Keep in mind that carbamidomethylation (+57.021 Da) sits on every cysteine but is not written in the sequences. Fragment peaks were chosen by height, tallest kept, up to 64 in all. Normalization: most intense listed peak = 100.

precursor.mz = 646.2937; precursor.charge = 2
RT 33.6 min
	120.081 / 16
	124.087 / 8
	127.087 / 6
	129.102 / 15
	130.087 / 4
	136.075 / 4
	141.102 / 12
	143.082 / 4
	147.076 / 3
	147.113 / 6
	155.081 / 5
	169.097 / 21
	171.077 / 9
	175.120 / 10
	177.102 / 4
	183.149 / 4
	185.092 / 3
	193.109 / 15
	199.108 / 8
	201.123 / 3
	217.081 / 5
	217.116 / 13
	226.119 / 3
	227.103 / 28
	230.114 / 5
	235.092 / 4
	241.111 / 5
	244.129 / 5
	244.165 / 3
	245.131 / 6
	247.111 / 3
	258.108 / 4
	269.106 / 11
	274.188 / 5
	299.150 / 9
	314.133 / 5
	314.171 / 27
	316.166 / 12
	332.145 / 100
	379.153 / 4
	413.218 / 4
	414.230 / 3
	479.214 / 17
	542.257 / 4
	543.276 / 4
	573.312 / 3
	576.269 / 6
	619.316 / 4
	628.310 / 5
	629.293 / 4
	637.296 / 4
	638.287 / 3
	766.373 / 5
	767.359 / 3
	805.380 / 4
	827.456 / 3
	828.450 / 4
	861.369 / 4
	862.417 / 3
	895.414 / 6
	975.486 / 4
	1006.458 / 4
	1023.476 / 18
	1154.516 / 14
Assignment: HMQEFSEEVR
Confidence: 99%
Theoretical neutral mass: 1290.5663 Da
Error: +5.1 ppm
Bond coverage: 7 of 9
Precursor neutral mass: 1290.573 Da
Order not fixed by the main ion series: S6-E8
Peak labels:
120.081: immonium F
175.120: y1+
241.111: a2+
269.106: b2+
274.188: y2+
379.153: b3-H2O+
619.316: y5+
637.296: parent-H2O++
766.373: y6+
895.414: y7+
1006.458: y8-NH3+
1023.476: y8+
1154.516: y9+

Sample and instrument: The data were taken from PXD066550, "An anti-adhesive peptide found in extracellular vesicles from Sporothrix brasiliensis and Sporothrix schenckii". Taxon: Sporothrix sp. Extracellular vesicles were isolated from two sporotrichosis agents, Sporothrix brasiliensis and Sporothrix schenckii, grown on solid medium, and their protein cargo was characterised by label-free proteomics to find shared and species-specific components. Three biological replicates per species were run, mostly in technical duplicate. Digestion protease: trypsin. How were the spectra acquired? On Orbitrap Exploris 480, using HCD.